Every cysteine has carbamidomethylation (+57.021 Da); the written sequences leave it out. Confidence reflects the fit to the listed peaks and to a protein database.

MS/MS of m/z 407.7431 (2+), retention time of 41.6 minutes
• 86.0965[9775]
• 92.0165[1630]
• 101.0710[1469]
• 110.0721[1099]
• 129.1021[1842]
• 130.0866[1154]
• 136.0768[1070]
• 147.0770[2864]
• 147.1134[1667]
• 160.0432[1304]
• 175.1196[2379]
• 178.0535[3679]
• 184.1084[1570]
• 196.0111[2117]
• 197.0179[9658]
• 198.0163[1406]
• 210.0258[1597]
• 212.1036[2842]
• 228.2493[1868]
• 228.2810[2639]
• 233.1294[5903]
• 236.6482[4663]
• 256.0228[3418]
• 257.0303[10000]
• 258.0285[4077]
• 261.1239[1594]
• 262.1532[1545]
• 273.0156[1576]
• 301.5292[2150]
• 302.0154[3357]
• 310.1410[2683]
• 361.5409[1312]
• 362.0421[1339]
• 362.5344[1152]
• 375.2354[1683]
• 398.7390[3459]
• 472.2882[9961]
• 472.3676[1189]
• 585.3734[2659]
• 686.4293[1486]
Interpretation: QTLPISR - 0.99
Elemental formula: C35H63N11O11
Precursor error: +1.0 ppm
Bond coverage: 6 of 6
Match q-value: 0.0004
Precursor neutral mass: 813.472 Da
Order not shown by the fragments: none
Assigned peaks: y1 = 175.1196; y2 = 262.1532; y3 = 375.2354; y4 = 472.2882; y4²⁺ = 236.6482; y5 = 585.3734; y6 = 686.4293; b2-H2O = 212.1036; a1 = 101.0710; precursor-H2O²⁺ = 398.7390; imm(L/I) = 86.0965

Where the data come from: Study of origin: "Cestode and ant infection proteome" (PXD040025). The sample was obtained from Temnothorax nylanderi. The sample was digested using trypsin. Tandem mass spectra were obtained on Q Exactive HF by means of HCD fragmentation.